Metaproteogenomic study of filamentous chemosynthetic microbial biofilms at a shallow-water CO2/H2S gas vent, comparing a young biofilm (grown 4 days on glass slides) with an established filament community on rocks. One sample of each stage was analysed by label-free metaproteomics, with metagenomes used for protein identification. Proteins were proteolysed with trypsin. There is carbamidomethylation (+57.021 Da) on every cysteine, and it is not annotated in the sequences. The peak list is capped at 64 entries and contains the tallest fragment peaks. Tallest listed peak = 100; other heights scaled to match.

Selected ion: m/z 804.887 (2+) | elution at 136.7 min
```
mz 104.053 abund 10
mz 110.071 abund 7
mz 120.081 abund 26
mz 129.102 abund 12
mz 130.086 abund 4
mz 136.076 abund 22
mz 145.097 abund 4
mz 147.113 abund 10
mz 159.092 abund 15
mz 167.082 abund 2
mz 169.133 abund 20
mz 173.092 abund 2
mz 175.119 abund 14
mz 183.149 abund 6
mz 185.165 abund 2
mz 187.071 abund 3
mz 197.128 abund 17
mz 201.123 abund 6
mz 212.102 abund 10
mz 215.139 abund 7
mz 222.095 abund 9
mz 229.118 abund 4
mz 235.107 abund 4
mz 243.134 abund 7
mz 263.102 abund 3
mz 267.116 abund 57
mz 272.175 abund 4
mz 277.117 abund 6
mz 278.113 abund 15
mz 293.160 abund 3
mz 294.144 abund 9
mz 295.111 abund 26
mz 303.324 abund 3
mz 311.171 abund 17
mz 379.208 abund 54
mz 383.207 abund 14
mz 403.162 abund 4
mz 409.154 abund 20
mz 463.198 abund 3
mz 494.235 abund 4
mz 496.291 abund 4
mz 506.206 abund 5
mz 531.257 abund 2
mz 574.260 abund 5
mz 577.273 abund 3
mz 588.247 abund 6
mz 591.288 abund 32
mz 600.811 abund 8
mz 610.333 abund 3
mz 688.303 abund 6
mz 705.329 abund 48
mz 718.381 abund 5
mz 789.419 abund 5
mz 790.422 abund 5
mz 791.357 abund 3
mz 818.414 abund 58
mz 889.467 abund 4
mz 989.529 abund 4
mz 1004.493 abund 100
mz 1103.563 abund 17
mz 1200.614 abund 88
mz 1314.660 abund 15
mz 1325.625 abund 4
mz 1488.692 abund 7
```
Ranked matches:
  MYNPVWINPDGFR (very strong)
Formula: C75H105N19O19S; Monoisotopic mass: 1607.7555 Da; Share of listed intensity explained: 82%; Bonds covered: 10 of 12; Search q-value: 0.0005; Order not fixed by the main ion series: M1-Y2, G11-F12
Fragment annotation: {"1004.493": "y8", "1200.614": "y10", "818.414": "y7", "267.116": "a2", "379.208": "y3", "705.329": "y6", "591.288": "y5", "295.111": "b2", "120.081": "imm. F", "136.076": "imm. Y", "169.133": "int(PV-CO)", "409.154": "b3", "311.171": "int(NPV)", "197.128": "int(PV)", "1103.563": "y9", "278.113": "int(YN)", "159.092": "imm. W", "1314.660": "y11", "383.207": "int(PVW)", "175.119": "y1", "104.053": "imm. M", "212.102": "int(NP)", "600.811": "y10^2", "688.303": "y6-NH3", "588.247": "b5-NH3", "574.260": "y5-NH3", "506.206": "b4", "494.235": "y4", "496.291": "int(PVWI)", "610.333": "int(PVWIN)", "791.357": "b6"}